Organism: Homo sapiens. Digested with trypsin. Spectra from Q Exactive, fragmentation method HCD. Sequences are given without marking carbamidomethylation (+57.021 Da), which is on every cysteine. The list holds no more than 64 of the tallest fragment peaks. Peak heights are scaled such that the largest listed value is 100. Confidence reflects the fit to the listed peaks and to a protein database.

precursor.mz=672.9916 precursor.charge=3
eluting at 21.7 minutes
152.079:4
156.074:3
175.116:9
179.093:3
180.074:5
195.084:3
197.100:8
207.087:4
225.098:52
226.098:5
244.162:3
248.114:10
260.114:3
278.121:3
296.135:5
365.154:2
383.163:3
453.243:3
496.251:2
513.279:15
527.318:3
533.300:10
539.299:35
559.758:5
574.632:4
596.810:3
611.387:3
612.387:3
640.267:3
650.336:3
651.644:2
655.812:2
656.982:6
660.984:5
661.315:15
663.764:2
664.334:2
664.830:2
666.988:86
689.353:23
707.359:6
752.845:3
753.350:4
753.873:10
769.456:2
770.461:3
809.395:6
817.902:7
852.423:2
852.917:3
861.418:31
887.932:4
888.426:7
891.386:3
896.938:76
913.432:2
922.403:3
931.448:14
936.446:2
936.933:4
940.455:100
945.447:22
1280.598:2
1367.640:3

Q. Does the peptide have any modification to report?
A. No reportable modification.

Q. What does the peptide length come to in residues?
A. 19 residues in total.

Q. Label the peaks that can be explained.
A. 940.455 (y18^2) | 666.988 (parent-H2O^3) | 896.938 (y17^2) | 225.098 (b2) | 539.299 (y10^2) | 861.418 (y16^2) | 689.353 (y13^2) | 513.279 (y5) | 931.448 (y18-H2O^2) | 753.873 (y14^2) | 175.116 (y1) | 197.100 (a2) | 817.902 (y15^2) | 888.426 (y17-NH3^2) | 707.359 (y7) | 809.395 (y15-NH3^2) | 296.135 (b3) | 887.932 (y17-H2O^2) | 207.087 (b2-H2O) | 753.350 (b14^2 isotope) | 640.267 (b6) | 1367.640 (b13) | 596.810 (y11^2) | 278.121 (b3-H2O) | 383.163 (b4) | 650.336 (y6) | 752.845 (b14^2) | 496.251 (y5-NH3) | 365.154 (b4-H2O) | 655.812 (b12^2)

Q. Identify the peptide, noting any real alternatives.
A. HSASQEGQDTIRGHPGPSR
ID confidence: 99%